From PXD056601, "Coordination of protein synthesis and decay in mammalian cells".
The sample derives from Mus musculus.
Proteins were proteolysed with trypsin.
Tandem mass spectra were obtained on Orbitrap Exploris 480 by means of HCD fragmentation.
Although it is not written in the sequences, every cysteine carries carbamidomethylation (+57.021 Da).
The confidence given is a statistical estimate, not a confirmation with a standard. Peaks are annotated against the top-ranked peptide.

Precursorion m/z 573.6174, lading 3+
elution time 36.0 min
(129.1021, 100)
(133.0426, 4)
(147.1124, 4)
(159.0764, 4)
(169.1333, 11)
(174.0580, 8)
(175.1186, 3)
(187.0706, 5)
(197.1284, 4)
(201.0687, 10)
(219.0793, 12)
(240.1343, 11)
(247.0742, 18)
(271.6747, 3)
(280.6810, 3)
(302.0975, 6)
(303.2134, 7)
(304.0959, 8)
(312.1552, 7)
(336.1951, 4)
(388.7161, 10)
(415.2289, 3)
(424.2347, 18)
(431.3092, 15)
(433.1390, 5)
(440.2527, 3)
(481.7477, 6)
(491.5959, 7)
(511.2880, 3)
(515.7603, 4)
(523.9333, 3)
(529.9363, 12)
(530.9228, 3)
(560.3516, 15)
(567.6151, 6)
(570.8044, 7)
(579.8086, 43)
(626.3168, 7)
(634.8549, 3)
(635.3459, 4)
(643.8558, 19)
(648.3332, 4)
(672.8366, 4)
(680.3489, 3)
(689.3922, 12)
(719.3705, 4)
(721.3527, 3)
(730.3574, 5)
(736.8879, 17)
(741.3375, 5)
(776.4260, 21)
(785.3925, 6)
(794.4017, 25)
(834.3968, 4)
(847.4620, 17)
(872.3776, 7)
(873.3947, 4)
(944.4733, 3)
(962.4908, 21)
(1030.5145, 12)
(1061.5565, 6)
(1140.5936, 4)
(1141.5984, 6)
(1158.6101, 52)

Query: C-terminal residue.
Lysine [K].

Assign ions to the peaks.
y1-H2O at 129.1021; y10 at 1158.6101; y10(2+) at 579.8086; y14(2+) at 794.4017; y8 at 962.4908; y6 at 776.4260; y11(2+) at 643.8558; y7(2+) at 424.2347; b2 at 247.0742; y7 at 847.4620; y13(2+) at 736.8879; y3 at 431.3092; y4 at 560.3516; a2 at 219.0793; y5 at 689.3922; y14(3+) at 529.9363; internal PV-CO at 169.1333; y6(2+) at 388.7161; b3 at 304.0959; y2 at 303.2134; y13(3+) at 491.5959; b8 at 872.3776; internal PVD at 312.1552; y10-H2O(2+) at 570.8044; y9 at 1061.5565; internal DGE at 302.0975; y8(2+) at 481.7477; y14-H2O(2+) at 785.3925; y10-H2O+i at 1141.5984; precursor-H2O(3+) at 567.6151; b4 at 433.1390; internal GE at 187.0706; y5-H2O(2+) at 336.1951; y10-H2O at 1140.5936; internal AS at 159.0764; y11-NH3(2+) at 635.3459; internal PV at 197.1284; y1 at 147.1124; y4-H2O(2+) at 271.6747; y7-H2O(2+) at 415.2289; internal KPVD at 440.2527; y8-H2O at 944.4733; y11-H2O(2+) at 634.8549; y4(2+) at 280.6810

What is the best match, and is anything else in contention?
MDGEKPVDASEEKRK - 0.99